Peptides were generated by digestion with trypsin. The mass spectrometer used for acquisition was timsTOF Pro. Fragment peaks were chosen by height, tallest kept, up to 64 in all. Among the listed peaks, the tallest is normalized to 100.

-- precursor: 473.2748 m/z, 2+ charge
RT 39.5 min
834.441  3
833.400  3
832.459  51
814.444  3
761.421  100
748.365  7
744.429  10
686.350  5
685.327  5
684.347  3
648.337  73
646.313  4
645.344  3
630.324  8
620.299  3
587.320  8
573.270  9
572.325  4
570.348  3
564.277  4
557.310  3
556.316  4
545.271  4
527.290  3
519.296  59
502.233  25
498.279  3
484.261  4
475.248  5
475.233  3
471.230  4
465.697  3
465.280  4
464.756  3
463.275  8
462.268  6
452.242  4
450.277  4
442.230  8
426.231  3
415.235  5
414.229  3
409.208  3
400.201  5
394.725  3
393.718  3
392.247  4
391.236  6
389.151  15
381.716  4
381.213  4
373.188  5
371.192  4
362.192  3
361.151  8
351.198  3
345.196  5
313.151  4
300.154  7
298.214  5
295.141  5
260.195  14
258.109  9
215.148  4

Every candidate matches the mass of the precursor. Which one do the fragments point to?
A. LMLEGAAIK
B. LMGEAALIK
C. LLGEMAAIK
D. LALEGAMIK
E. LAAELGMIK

(D)
Matched fragment ions of the b and y series: 3 for A, 5 for B, 3 for C, 10 for D and 6 for E.

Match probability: 99%
Ion assignments: 260.195 is y2, 391.236 is y3, 462.268 is y4, 519.296 is y5, 648.337 is y6, 761.421 is y7, 381.213 is y7++, 832.459 is y8, 298.214 is b3, 686.350 is b7, 630.324 is y6-H2O, 814.444 is y8-H2O, 464.756 is prec-NH3++, 258.109 is int EGA, 300.154 is int LEG, 371.192 is int ALEG, 373.188 is int GAMI, 389.151 is int EGAM